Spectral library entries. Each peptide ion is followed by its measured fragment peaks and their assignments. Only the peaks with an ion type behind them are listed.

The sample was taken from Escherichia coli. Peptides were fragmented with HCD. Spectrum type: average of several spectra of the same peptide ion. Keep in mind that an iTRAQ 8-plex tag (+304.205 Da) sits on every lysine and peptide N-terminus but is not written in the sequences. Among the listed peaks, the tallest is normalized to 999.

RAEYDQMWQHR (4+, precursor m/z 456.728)
<101.072, 223> Imm-Q; <102.056, 59> Imm-E;
<104.054, 293> Imm-M; <110.072, 466> Imm-H;
<136.076, 404> Imm-Y; <158.093, 111> y1-NH3+;
<159.092, 799> Imm-W; <175.120, 554> y1+;
<231.159, 52> b1++; <295.152, 80> y2-NH3+;
<305.210, 96> tag ion; <312.179, 201> y2+;
<331.200, 210> b3++; <412.733, 92> b4++;
<423.211, 122> y3-NH3+; <440.236, 297> y3+;
<470.246, 999> b5++; <534.275, 327> b6++;
<626.318, 233> y4+; <644.367, 67> b3-NH3+;
<939.484, 131> b5+
Confidence: very high

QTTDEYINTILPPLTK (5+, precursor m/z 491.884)
<101.072, 254> Imm-Q; <102.056, 149> Imm-E;
<136.077, 999> Imm-Y; <305.212, 242> tag ion;
<311.173, 146> internal INT-H2O; <329.181, 66> internal INT;
<372.750, 139> y4-H2O++; <421.778, 88> y5-NH3++;
<430.283, 451> y5++; <433.269, 289> b1+;
<451.319, 406> y1+; <516.305, 64> b2-H2O+;
<534.323, 46> b2+; <552.368, 489> y2+;
<750.388, 77> b4+; <762.499, 163> y4+;
<859.557, 84> y5+; <879.434, 196> b5+;
<1024.500, 68> b6-H2O+; <1042.507, 80> b6+;
<1155.590, 55> b7+
Confidence: very high

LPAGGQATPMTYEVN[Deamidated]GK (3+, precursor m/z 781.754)
<101.072, 100> Imm-Q; <136.076, 271> Imm-Y;
<186.088, 102> internal AGG; <305.210, 242> tag ion;
<312.138, 225> internal TPM-H2O; <330.149, 177> internal TPM;
<390.299, 70> a1+; <411.199, 148> internal PAGGQ;
<418.295, 999> b1+; <451.317, 223> y1+;
<482.236, 62> internal PAGGQA; <508.338, 498> y2+;
<586.384, 100> b3+; <622.256, 72> internal PMTYE;
<623.365, 473> y3+; <700.427, 69> b5+;
<722.434, 239> y4+; <828.486, 108> b6+;
<851.478, 93> y5+; <899.522, 112> b7+;
<982.561, 88> b8-H2O+; <1000.571, 249> b8+;
<1014.539, 75> y6+; <1343.672, 85> y9+
Confidence: very high